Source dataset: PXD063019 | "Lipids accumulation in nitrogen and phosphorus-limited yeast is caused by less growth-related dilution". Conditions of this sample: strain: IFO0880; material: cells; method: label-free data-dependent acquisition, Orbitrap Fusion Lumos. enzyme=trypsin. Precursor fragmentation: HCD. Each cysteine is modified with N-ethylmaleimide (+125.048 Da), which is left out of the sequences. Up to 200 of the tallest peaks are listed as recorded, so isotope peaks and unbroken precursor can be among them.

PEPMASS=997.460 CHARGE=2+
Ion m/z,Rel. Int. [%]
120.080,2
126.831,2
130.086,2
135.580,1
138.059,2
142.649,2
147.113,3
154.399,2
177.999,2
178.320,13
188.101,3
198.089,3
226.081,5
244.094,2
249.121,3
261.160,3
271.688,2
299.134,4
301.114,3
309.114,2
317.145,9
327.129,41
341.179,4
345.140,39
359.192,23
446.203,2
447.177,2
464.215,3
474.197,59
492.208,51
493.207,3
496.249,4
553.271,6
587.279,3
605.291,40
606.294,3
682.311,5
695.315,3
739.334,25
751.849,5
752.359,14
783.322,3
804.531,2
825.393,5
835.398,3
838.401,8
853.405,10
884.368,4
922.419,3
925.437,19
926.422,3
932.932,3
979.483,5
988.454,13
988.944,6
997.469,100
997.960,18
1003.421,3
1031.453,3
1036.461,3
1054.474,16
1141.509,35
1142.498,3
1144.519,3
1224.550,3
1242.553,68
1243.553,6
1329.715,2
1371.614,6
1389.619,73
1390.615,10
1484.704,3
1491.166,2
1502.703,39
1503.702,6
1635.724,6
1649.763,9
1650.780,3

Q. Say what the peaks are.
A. 147.113 = y(1) +K; 359.192 = y(3) +PD; 496.249 = y(4) +H; 553.271 = y(5) +G; 682.311 = y(6) +E; 739.334 = y(7) +G; 838.401 = y(8) +V; 925.437 = y(9) +S; 1054.474 = y(10) +E; 1141.509 = y(11) +S; 1242.553 = y(12) +T; 1389.619 = y(13) +F; 695.315 = y(13)(2+); 1502.703 = y(14) +L; 751.849 = y(14)(2+); 1649.763 = y(15) +F; 825.393 = y(15)(2+); 932.932 = y(17)(2+) +NT; 244.094 = b(2) +[+42.0106]-SN; 345.140 = b(3) +T; 492.208 = b(4) +F; 605.291 = b(5) +L; 752.359 = b(6) +F; 853.405 = b(7) +T; 1635.724 = b(15); 130.086 = y(1)-17; 341.179 = y(3)-18; 1036.461 = y(10)-18; 1224.550 = y(12)-18; 1371.614 = y(13)-18; 1484.704 = y(14)-18; 226.081 = b(2)-18; 327.129 = b(3)-18; 474.197 = b(4)-18; 587.279 = b(5)-18; 835.398 = b(7)-18; 922.419 = b(8)-18; 317.145 = a(3); 464.215 = a(4); 988.454 = parent-18(2+); 988.944 = parent-17(2+); 249.121 = int(TF); 261.160 = int(FL); 120.080 = imm. F; 493.207 = b(4)+i; 606.294 = b(5)+i; 1243.553 = y(12)+i; 1390.615 = y(13)+i; 1503.702 = y(14)+i; 1650.780 = y(15)+i

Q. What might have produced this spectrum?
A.
* [+42.0106]-SNTFLFTSESVGEGHPDK (prob. 99%)

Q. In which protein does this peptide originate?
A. S-adenosylmethionine synthase (RHTO0S_02e15808g, A0A061AIW3, Rhodotorula toruloides), residues 2 to 19.

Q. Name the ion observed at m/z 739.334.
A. The ion y(7) accounts for m/z 739.334: the last 7 residues (GEGHPDK), charge 1+.

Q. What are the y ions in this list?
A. y1, y3, y4, y5, y6, y7, y8, y9, y10, y11, y12, y13, y14, y15 and y17.